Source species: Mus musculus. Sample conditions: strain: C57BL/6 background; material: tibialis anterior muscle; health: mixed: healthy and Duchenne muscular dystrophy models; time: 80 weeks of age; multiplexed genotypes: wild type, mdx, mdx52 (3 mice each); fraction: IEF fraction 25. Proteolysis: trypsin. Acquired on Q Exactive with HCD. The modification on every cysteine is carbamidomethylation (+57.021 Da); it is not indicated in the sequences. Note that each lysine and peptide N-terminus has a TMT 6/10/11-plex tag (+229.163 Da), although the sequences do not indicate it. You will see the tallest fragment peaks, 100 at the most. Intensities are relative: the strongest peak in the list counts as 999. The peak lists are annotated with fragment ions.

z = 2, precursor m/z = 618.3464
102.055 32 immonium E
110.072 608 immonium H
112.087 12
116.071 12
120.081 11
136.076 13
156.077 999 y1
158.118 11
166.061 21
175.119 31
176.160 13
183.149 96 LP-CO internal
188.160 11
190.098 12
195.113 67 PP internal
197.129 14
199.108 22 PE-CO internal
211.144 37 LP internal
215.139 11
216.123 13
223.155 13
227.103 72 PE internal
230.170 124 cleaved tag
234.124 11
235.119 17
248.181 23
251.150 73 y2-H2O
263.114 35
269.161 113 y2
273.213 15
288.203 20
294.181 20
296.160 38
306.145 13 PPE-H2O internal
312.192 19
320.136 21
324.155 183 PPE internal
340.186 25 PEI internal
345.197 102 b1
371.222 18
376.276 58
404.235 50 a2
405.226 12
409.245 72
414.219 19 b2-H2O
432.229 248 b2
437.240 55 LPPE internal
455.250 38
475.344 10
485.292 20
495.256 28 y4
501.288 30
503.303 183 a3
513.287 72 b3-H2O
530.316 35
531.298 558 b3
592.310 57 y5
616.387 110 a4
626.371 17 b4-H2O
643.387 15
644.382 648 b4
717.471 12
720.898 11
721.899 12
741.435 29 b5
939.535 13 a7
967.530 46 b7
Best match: DSVLPPEIH
Reliability: high, 99%
Modified residues: only the fixed ones | Molecular formula: C53[13C]4H91N12[15N]O17 | Calculated mass: 1234.6760 Da | Mass error: +1.8 ppm | Bonds covered: 7 of 8 | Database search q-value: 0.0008 | Protein: Immunity-related GTPase family M protein 3 (Igtp, Q9DCE9) | Taxon: Mus musculus